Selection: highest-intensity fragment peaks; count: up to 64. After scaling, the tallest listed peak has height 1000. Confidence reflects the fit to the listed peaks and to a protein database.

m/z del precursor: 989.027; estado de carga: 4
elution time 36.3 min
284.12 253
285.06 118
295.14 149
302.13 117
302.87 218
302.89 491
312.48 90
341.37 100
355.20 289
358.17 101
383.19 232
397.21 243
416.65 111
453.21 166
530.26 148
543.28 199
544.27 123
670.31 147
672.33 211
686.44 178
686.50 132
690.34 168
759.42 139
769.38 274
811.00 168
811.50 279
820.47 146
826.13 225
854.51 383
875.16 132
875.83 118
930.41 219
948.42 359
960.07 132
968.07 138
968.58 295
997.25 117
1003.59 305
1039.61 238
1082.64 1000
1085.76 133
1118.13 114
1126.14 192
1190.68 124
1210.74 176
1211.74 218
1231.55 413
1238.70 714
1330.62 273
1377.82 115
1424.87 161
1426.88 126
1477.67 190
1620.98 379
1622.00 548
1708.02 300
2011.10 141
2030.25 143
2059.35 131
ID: EATLQFEEPEGVFPGASSAAQVSPVTIKPLITLTAEPK 90%
Elemental formula: C179H286N42O58
Theoretical neutral mass: 3952.0721 Da
From protein: Titin (Ttn, A2ASS6)
Residues: 3848-3885
Observed mass: 3952.079 Da
Fragment matches: 284.12 b3-H2O | 302.13 b3 | 355.20 y3-H2O | 358.17 internal-SAAQ | 383.19 internal-PEGV | 397.21 b4-H2O | 530.26 internal-PEGVF | 543.28 b5 | 672.33 b6-H2O | 690.34 b6 | 759.42 y7 | 811.00 y15²⁺ | 811.50 y15²⁺ M+1 | 826.13 y25³⁺ | 854.51 y16²⁺ | 875.16 y26³⁺ | 930.41 b8-H2O | 948.42 b8 | 968.07 y18²⁺ | 968.58 y9-NH3 | 1003.59 y19²⁺ | 1082.64 y10 | 1126.14 y22²⁺ | 1210.74 y11 | 1211.74 y11 M+1 | 1231.55 b11 | 1238.70 y25²⁺ | 1330.62 b12 | 1424.87 y13 | 1477.67 b13 | 1620.98 y15 | 1708.02 y16

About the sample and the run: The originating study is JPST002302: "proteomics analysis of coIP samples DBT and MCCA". Origin (species): Mus musculus. Co-immunoprecipitation proteomics from mouse hearts to examine interaction partners of BCKDH complex component DBT and of MCCA in wild type versus mitolnc-deficient mice. Specific antibody pull-downs are compared with IgG control pull-downs, with three biological replicates per group, each analysed as several runs. Sample conditions: genotype: wild type; treatment: anti-MCCA antibody pull-down. Digestion protease: trypsin. How were the spectra acquired? On Q Exactive, using HCD.